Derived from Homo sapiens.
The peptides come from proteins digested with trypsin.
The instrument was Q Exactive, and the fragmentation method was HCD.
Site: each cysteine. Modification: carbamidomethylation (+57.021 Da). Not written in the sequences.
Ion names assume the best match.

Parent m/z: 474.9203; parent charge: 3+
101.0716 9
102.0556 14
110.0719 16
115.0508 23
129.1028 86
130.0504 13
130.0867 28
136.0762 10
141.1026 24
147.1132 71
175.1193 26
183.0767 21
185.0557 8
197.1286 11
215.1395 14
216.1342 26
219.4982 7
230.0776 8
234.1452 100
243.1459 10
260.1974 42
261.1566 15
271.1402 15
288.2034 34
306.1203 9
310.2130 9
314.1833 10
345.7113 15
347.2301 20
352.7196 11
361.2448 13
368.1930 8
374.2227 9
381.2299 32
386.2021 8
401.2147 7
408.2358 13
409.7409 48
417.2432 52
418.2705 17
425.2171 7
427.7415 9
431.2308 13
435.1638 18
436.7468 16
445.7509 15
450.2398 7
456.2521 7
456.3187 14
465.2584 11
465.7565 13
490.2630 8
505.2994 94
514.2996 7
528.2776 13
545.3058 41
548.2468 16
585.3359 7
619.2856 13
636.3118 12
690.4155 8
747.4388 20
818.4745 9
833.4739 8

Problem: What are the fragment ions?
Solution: 175.1193 [y1]; 288.2034 [y2]; 417.2432 [y3]; 545.3058 [y4]; 636.3118 [b6]; 528.2776 [y4-NH3]; 306.1203 [b3-NH3]; 435.1638 [b4-NH3]; 548.2468 [b5-NH3]; 619.2856 [b6-NH3]; 101.0716 [a1]; 102.0556 [imm E]; 110.0719 [imm H]

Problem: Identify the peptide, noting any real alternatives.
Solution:
#1 QGHELAK(+114.04)QEIR (0.99)

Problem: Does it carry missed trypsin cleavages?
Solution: No, none.

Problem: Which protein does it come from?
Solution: Erbin (ERBIN, Q96RT1), residues 1313 to 1323.